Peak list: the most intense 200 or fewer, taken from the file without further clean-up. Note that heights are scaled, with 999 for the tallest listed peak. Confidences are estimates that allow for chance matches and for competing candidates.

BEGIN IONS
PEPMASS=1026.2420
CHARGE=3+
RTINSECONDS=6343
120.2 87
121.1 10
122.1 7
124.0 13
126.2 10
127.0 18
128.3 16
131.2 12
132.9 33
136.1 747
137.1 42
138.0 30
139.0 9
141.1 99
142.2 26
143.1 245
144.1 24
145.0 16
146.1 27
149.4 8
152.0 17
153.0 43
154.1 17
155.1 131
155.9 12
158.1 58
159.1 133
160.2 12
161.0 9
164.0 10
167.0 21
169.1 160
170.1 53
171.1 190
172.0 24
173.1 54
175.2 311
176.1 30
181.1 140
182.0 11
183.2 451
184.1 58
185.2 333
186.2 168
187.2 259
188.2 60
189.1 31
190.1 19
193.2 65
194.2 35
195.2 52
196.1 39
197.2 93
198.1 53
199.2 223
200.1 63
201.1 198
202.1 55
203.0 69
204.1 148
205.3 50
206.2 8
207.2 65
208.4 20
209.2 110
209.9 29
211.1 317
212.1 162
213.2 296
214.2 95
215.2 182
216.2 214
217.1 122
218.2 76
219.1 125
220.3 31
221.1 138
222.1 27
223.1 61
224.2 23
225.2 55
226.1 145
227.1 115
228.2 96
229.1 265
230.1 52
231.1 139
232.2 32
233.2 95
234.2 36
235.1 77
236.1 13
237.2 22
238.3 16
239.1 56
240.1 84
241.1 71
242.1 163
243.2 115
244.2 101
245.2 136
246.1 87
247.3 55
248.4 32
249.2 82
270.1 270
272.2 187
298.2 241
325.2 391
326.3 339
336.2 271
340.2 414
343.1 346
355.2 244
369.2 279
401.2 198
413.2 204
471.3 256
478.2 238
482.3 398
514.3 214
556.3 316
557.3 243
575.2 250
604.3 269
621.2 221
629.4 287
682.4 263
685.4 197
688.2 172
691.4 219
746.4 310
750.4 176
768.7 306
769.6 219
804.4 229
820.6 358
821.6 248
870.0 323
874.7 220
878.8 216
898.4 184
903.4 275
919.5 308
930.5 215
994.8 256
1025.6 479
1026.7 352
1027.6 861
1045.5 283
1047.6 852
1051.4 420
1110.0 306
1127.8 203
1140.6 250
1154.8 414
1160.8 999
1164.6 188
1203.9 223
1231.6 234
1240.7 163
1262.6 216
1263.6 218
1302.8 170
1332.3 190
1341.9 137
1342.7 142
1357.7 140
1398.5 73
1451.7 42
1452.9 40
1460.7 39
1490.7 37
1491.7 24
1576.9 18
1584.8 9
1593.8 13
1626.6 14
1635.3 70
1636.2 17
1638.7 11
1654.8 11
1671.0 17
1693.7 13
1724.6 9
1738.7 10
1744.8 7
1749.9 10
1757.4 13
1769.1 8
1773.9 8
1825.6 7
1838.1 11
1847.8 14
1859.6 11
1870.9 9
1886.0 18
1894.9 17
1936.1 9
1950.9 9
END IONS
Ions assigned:
325.2  y6++
746.4  y7
930.5  y9
514.3  y10++
1140.6  y11
1154.8  y22++
898.4  y25+++
201.1  b2
629.4  b11++
870.0  b16++
919.5  b17++
1110.0  b21++
183.2  b2-H2O
173.1  a2
482.3  b9++ or b5-H2O
136.1  Imm-Y
Top candidate: AELADRLPPYMVPTAIVVLPALPLTSSNK
Match probability: 0.90
Not ruled out: none
Modified residues: none; Elemental formula: C141H234N34O40S; Precursor error: -0.0 ppm; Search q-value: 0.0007; Residues whose order the peaks leave open: A1-E2, L3-A4, D5-L7, P8-M11, V12-I16, L24-K29

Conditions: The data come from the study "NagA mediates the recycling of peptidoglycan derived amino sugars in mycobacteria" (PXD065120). The biological source of the sample is Mycolicibacterium smegmatis. Conditions of this sample: material: whole cells; medium: Middlebrook 7H9; time: mid-exponential phase (OD600 0.8); genotype: nagA deletion mutant. Digestion: trypsin. The instrument used was Orbitrap Fusion. Fragment masses are of low resolution, good to about 0.5 m/z.